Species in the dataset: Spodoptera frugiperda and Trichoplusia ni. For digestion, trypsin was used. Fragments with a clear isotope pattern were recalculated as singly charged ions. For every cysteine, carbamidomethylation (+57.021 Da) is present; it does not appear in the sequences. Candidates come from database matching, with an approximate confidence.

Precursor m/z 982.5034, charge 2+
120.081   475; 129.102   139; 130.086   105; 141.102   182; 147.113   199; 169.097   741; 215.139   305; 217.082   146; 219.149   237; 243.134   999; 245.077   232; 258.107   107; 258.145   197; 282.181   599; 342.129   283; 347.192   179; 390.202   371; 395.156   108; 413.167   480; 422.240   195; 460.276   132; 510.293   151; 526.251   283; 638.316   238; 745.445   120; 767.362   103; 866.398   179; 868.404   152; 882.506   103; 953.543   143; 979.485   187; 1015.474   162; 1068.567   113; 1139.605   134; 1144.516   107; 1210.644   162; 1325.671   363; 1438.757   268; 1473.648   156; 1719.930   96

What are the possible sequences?
1. DEPALIDAADAHTALLAEK (0.99)

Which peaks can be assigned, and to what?
129.102 = y1-H2O; 130.086 = y1-NH3; 147.113 = y1; 217.082 = a2; 245.077 = b2; 258.107 = int. DAA; 258.145 = y2-H2O; 282.181 = int. PAL; 342.129 = b3; 347.192 = y3; 395.156 = b4-H2O; 413.167 = b4; 460.276 = y4; 510.293 = int. PALID; 526.251 = b5; 745.445 = y7; 882.506 = y8; 953.543 = y9; 1068.567 = y10; 1139.605 = y11; 1210.644 = y12; 1325.671 = y13; 1438.757 = y14; 1719.930 = y17

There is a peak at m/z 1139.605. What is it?
The m/z 1139.605 peak is y11, meaning the last 11 residues (ADAHTALLAEK), charge 1+.

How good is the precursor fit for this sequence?
+1.2 ppm, based on a calculated m/z of 982.5022.

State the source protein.
Protein furry isoform X1 (LOC118261721, A0A9R0EGU3, Spodoptera frugiperda), residues 848 to 866; number of other genes with the same peptide: 1.